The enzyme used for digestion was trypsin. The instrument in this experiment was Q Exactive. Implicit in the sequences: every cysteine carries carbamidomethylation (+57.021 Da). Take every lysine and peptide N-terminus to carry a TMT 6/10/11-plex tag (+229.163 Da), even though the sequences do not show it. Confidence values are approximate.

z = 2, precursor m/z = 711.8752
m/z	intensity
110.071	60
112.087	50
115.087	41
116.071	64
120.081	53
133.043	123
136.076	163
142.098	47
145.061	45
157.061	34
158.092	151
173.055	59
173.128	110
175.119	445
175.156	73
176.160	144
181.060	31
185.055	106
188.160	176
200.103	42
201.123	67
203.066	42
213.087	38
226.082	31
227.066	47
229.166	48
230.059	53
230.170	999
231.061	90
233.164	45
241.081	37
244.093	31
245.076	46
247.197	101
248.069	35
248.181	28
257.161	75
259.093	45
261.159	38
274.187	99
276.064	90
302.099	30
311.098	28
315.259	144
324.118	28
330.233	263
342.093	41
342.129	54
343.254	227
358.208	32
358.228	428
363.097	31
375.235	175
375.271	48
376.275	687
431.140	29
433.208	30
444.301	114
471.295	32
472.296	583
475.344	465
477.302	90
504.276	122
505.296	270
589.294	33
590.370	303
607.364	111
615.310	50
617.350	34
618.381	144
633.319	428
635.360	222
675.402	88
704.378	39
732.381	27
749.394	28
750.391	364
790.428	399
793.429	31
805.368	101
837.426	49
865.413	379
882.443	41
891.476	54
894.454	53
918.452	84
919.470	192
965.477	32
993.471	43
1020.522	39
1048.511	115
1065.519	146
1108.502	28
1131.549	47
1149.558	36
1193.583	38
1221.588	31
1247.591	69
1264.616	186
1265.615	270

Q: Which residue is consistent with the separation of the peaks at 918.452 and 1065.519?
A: The match is phenylalanine (F): gap 147.067, residue mass 147.068.

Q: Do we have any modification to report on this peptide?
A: Yes. What should be reported: phosphorylation on Y6.

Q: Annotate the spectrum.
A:
120.081 F immonium
136.076 Y immonium
230.170 intact tag
330.233 a1
358.228 b1
376.275 y1
477.302 a2
505.296 b2
618.381 b3
675.402 b4
805.368 y4
918.452 y5
1065.519 y6

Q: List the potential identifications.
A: QFLGEY(+79.97)K [0.98]